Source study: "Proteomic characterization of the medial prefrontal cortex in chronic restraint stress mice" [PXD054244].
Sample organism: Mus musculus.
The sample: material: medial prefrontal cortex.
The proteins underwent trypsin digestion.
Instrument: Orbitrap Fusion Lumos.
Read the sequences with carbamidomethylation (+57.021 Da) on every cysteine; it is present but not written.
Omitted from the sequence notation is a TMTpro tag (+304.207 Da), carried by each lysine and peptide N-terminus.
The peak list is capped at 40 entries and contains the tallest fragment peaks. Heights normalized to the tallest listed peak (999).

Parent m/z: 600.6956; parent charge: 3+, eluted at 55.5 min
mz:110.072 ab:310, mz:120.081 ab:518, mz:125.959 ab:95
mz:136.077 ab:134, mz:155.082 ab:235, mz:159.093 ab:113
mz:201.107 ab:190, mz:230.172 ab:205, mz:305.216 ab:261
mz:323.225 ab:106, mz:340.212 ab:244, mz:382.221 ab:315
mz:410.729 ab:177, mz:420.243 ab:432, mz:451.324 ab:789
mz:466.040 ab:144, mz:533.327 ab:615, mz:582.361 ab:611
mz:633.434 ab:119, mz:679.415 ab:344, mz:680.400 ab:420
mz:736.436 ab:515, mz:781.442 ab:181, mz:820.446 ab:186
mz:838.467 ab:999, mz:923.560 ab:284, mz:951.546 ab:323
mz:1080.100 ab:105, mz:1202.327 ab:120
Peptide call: DIFTGLIGPMK
Confidence: high, 99%
Formula: C71[13C]14H140N14[15N]4O21S
Monoisotopic mass: 1799.0512 Da
Error: +7.6 ppm
Intensity explained: 74%
Bonds covered: 10 of 10
Source protein: Ceruloplasmin (Cp, Q61147)
Residues: 543-553
Taxon: Mus musculus
Neutral mass: 1799.065 Da
Fragment assignments:
y(1)	451.324
y(2)	582.361
y(3)	679.415
y(3)^2	340.212
y(4)	736.436
b(1)	420.243
b(2)	533.327
b(3)	680.400
b(4)	781.442
b(5)	838.467
b(6)	951.546
a(6)	923.560
int(GP)	155.082
immonium F	120.081
whole tag	305.216